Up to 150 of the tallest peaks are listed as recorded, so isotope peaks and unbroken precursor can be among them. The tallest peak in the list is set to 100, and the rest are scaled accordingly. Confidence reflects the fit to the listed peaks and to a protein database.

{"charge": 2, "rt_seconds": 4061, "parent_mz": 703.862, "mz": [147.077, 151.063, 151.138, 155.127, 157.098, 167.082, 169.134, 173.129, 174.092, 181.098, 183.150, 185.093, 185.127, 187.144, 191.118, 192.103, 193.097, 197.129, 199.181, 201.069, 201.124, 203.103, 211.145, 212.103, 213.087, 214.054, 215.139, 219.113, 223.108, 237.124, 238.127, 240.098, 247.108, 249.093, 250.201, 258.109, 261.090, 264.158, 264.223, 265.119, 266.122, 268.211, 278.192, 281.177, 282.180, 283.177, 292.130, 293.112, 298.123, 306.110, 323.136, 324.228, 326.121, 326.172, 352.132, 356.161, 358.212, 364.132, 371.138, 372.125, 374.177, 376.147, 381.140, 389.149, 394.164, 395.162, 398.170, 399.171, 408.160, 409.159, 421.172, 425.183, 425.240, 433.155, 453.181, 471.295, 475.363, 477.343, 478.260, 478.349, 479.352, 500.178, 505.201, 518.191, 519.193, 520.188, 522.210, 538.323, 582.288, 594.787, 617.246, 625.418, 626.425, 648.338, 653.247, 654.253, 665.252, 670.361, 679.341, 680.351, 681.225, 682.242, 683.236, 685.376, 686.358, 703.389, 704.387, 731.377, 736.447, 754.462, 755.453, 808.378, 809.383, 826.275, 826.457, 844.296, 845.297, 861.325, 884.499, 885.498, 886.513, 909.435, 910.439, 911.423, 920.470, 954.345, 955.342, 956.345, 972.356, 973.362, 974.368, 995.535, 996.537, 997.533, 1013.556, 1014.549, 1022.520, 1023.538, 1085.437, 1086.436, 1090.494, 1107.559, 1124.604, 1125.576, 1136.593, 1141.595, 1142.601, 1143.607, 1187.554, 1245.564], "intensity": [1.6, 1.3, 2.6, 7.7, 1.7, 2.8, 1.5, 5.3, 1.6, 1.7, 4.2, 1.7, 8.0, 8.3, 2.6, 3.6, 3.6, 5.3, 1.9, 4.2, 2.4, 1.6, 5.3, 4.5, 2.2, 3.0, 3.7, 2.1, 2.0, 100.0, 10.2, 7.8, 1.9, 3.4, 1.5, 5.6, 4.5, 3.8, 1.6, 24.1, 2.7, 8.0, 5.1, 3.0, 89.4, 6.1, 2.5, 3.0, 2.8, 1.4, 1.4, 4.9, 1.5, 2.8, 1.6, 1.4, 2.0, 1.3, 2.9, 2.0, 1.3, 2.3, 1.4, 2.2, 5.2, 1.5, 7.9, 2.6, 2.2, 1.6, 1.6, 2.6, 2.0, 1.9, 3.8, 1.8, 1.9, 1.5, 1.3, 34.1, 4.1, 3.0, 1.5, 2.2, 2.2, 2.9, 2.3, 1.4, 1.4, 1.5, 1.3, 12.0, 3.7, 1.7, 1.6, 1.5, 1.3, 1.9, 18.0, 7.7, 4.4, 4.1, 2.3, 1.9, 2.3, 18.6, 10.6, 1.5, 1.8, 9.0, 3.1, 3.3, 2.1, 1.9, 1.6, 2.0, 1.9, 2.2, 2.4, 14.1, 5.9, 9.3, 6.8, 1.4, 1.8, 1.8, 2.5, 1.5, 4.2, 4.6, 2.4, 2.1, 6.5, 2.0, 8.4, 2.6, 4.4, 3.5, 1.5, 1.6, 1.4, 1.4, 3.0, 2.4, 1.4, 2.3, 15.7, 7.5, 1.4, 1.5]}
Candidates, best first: {"TYEQMEFPLLK(+8)": 0.99}
Molecular formula: C59[13C]6H99N11[15N]2O19S
Calculated monoisotopic mass: 1405.7043 Da
Share of listed intensity explained: 44%
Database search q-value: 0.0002
Protein match: Activity-dependent neuroprotector homeobox protein (ADNP, Q9H2P0)
Residues: 718-728
Species: Homo sapiens
Order not fixed by the main ion series: T1-Y2, P8-L9
What each peak is:
| m/z | ion |
|---|---|
| 155.13 | y(1) |
| 183.15 | internal PL-CO |
| 211.15 | internal PL |
| 237.12 | a(2) |
| 238.13 | a(2) isotope |
| 240.10 | internal EQ-H2O |
| 247.11 | b(2)-H2O |
| 250.20 | y(2)-H2O |
| 258.11 | internal EQ |
| 261.09 | internal ME |
| 265.12 | b(2) |
| 266.12 | b(2) isotope |
| 268.21 | y(2) |
| 293.11 | internal YE |
| 324.23 | internal PLL |
| 358.21 | internal FPL |
| 371.14 | internal EQM-H2O |
| 376.15 | b(3)-H2O |
| 389.15 | internal EQM |
| 394.16 | b(3) |
| 408.16 | internal MEF |
| 421.17 | internal YEQ |
| 471.30 | internal FPLL |
| 478.35 | y(4) |
| 479.35 | y(4) isotope |
| 505.20 | b(4)-NH3 |
| 518.19 | internal EQME |
| 625.42 | y(5) |
| 626.43 | y(5) isotope |
| 736.45 | y(6)-H2O |
| 754.46 | y(6) |
| 885.50 | y(7) |
| 996.54 | y(8)-NH3 |
| 997.53 | y(8)-NH3 isotope |
| 1013.56 | y(8) |
| 1124.60 | y(9)-H2O |
| 1125.58 | y(9)-NH3 |
| 1142.60 | y(9) |
| 1143.61 | y(9) isotope |

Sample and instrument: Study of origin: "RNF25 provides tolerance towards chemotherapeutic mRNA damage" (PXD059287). Source species: Homo sapiens. SILAC HAP1 lysates (RIPA, 500 mM NaCl, sonication) pooled 1:1:1, acetone precipitated, trypsin digested; diGly antibody or TiO2 enrichment, SCX fractionation, StageTips; nanoLC C18 55 cm, DDA top15 HCD on Orbitrap. Sample conditions: strain: HAP1; material: cells; dose: 5 µM; time: 4 hours; extract: diGly (ubiquitin remnant) peptide enrichment. The sample was digested using trypsin. How were the spectra acquired? On Q Exactive Plus, using HCD.